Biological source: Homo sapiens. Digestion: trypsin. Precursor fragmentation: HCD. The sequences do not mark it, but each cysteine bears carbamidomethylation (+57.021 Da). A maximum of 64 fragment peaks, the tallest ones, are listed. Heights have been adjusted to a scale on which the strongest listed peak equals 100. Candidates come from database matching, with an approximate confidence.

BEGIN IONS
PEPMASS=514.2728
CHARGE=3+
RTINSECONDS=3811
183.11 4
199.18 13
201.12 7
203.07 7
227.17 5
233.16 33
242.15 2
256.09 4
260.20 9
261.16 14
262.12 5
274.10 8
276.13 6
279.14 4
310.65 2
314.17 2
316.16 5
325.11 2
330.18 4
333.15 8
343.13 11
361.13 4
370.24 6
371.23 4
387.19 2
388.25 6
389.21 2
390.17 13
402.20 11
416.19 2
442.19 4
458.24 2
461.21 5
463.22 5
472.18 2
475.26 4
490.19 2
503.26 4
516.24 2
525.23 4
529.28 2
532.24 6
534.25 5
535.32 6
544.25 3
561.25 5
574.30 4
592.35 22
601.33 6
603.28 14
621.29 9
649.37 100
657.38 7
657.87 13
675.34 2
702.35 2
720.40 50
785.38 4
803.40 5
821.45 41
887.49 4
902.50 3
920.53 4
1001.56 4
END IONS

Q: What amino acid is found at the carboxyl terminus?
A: It is lysine (K).

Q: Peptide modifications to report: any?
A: No, nothing to report.

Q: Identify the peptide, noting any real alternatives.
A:
* FLSDASVTAGGFQIK (almost certain)

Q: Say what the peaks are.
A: 183.11 -> internal LS-18 | 201.12 -> internal LS | 203.07 -> internal SD | 233.16 -> a(2) | 242.15 -> internal QI | 256.09 -> internal SDA-18 | 260.20 -> y(2) | 261.16 -> b(2) | 262.12 -> internal GGF | 274.10 -> internal SDA | 276.13 -> internal FQ | 330.18 -> b(3)-18 | 333.15 -> internal GFQ | 361.13 -> internal SDAS | 370.24 -> y(3)-18 | 371.23 -> y(3)-17 | 387.19 -> internal LSDA | 388.25 -> y(3) | 389.21 -> internal FQI | 390.17 -> internal GGFQ | 463.22 -> b(4) | 534.25 -> b(5) | 535.32 -> y(4) | 592.35 -> y(5) | 603.28 -> b(6)-18 | 621.29 -> b(6) | 649.37 -> y(6) | 702.35 -> b(7)-18 | 720.40 -> y(7) | 821.45 -> y(8) | 920.53 -> y(9)

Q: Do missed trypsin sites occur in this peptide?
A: No missed cleavages.

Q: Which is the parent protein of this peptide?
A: Tumor necrosis factor-inducible gene 6 protein (TNFAIP6, P98066), residues 229 to 243.

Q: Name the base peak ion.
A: The ion y(6) accounts for m/z 649.37: the last 6 residues (GGFQIK), charge 1+.